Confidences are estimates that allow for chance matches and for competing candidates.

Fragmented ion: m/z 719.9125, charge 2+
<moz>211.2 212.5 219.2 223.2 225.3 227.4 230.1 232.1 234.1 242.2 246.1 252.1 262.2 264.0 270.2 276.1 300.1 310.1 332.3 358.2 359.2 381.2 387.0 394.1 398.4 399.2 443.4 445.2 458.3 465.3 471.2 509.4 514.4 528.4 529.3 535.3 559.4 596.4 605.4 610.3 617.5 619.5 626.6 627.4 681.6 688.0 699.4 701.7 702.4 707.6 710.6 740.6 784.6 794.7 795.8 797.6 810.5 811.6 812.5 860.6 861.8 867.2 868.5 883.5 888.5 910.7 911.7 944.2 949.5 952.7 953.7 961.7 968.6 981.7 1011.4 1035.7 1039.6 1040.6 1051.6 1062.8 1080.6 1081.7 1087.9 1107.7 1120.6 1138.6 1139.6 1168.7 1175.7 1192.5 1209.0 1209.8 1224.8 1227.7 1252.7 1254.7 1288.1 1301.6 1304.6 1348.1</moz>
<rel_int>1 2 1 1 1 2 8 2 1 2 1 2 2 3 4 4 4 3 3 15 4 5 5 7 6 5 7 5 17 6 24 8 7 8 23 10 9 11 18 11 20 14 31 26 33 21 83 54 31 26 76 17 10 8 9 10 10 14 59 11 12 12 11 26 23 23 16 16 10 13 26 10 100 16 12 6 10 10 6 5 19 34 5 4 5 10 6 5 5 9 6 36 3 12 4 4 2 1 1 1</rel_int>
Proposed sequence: TQQIGVIGLAVM(+15.99)GK(+8.01) - 0.99
PTMs: oxidation on M12 and a heavy SILAC label on K14
Elemental formula: C56[13C]6H111N15[15N]2O19S
Calculated monoisotopic mass: 1437.8105 Da
Precursor error: -0.0 ppm
Share of listed intensity explained: 49%
Backbone bonds with an ion: 11 of 13
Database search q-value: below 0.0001
Source protein: 6-phosphogluconate dehydrogenase, decarboxylating (gnd, Q931R3)
Taxon: Staphylococcus aureus
Measured neutral mass: 1437.810 Da
Explained peaks:
458.3: y4
529.3: y5
699.4: y7
812.5: y8
968.6: y10
1081.7: y11
1209.8: y12
605.4: y12^2+
230.1: b2
358.2: b3
471.2: b4
528.4: b5
627.4: b6
740.6: b7
797.6: b8
910.7: b9
981.7: b10
1080.6: b11
1227.7: b12
610.3: b6-NH3
1062.8: b11-H2O
443.4: a4
953.7: a10
710.6: p-H2O^2+

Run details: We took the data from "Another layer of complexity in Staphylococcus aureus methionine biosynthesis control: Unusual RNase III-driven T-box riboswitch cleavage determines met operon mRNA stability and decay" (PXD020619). The sample was sourced from Staphylococcus aureus subsp. aureus str. Newman. Sample details: strain: Newman; material: cells; medium: chemically defined medium without methionine; treatment: methionine addition after methionine deprivation; dose: 10 mM methionine. The digestion used trypsin. Fragment tolerance: 0.5 m/z.